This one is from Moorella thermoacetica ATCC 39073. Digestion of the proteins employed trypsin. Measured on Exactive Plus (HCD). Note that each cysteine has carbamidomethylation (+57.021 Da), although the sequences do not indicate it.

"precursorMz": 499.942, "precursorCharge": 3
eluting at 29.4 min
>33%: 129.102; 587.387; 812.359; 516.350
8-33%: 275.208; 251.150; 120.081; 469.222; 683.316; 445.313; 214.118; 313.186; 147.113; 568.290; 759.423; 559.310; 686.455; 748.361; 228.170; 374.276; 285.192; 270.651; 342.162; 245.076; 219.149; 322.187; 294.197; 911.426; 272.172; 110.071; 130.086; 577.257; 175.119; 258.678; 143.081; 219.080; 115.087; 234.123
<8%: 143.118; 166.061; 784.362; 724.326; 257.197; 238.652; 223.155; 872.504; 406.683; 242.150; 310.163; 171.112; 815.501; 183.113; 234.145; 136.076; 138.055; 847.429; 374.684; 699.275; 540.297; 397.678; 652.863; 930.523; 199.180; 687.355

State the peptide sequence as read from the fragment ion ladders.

For precursor m/z 499.942 and charge 3+: neutral mass 1496.804 Da.

y-ion ladder, read starting at the C-terminus, from H2O plus a proton (19.018):
y1 147.113: +128.095 = K
y2 275.208: +128.095 = K
y3 374.276: +99.068 = V
y4 445.313: +71.037 = A
y5 516.350: +71.037 = A
y6 587.387: +71.037 = A
y7 686.455: +99.068 = V
y8 815.501: +129.046 = E
y9 930.523: +115.022 = D
From the final y ion to the full peptide (MH+): 567.29 = a stretch of undetermined residues

b series read N-terminus first; origin at a proton (1.007):
b2 251.150: +250.143 = perhaps H + L/I (order unknown)
b3 322.187: +71.037 = A
b4 469.222: +147.035 = M(+15.99)
b5 568.290: +99.068 = V
b6 683.316: +115.026 = D
b7 812.359: +129.043 = E
b8 911.426: +99.067 = V

Sequence with mass gaps: (250.143 Da)AM(+15.99)VDEVAAAVKK.

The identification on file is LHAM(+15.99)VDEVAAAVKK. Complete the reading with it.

250.143: LH, 250.143 by calculation
Whole peptide: calculated 1496.802 Da, measured 1496.804.

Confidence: 0.99
Peak labels: immonium H = 110.071 | internal AA-28 = 115.087 | y1-18 = 129.102 | y1-17 = 130.086 | internal AA = 143.081 | internal VA-28 = 143.118 | y1 = 147.113 | internal VA = 171.112 | internal AAA = 214.118 | internal AM(+15.99) = 219.080 | a2 = 223.155 | internal VK = 228.170 | internal VAA = 242.150 | internal DE = 245.076 | b2 = 251.150 | y2-18 = 257.197 | y5^2+ = 258.678 | y2 = 275.208 | y6^2+ = 294.197 | internal VAAA = 313.186 | b3 = 322.187 | b6^2+ = 342.162 | y3 = 374.276 | b7-18^2+ = 397.678 | b7^2+ = 406.683 | y4 = 445.313 | b4 = 469.222 | y5 = 516.350 | a5 = 540.297 | b5 = 568.290 | y6 = 587.387 | b6 = 683.316 | y7 = 686.455 | b7-64 = 748.361 | a7 = 784.362 | b7 = 812.359 | y8 = 815.501 | b8-64 = 847.429 | b8 = 911.426 | y9 = 930.523